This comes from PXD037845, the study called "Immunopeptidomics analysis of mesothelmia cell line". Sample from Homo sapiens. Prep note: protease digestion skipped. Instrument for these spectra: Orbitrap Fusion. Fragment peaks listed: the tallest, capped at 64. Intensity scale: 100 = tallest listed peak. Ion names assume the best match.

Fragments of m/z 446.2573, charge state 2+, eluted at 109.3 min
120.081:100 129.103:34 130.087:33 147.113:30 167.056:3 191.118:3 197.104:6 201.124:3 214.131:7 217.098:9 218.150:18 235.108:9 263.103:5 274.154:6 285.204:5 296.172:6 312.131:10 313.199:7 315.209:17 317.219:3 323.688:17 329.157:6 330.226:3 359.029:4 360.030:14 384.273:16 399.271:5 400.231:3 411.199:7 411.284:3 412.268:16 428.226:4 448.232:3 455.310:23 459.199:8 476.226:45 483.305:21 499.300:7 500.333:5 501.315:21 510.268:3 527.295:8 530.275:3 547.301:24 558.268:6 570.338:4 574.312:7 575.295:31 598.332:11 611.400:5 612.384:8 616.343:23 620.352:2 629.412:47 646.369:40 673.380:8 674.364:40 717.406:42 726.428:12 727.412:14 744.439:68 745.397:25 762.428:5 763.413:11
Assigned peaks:
mz,ion
120.081,imm. F
129.103,y1-H2O
130.087,y1-NH3
147.113,y1
201.124,y2-NH3
214.131,internal GR
218.150,y2
235.108,a2
263.103,b2
313.199,internal GRV
315.209,y6^2
317.219,y3
329.157,internal DGR
412.268,internal GRVV
428.226,internal DGRV
448.232,a4
459.199,b4-NH3
476.226,b4
547.301,a5
558.268,b5-NH3
575.295,b5
612.384,y6-NH3
629.412,y6
646.369,a6
674.364,b6
717.406,a7
726.428,y7-H2O
727.412,y7-NH3
744.439,y7
745.397,b7
Likeliest peptide: FDGRVVAK (prob. 99%)
Mods: none
Elemental formula: C40H66N12O11
Theoretical neutral mass: 890.4974 Da
Precursor error: +3.0 ppm
Share of listed intensity explained: 71%
Measured neutral mass: 890.500 Da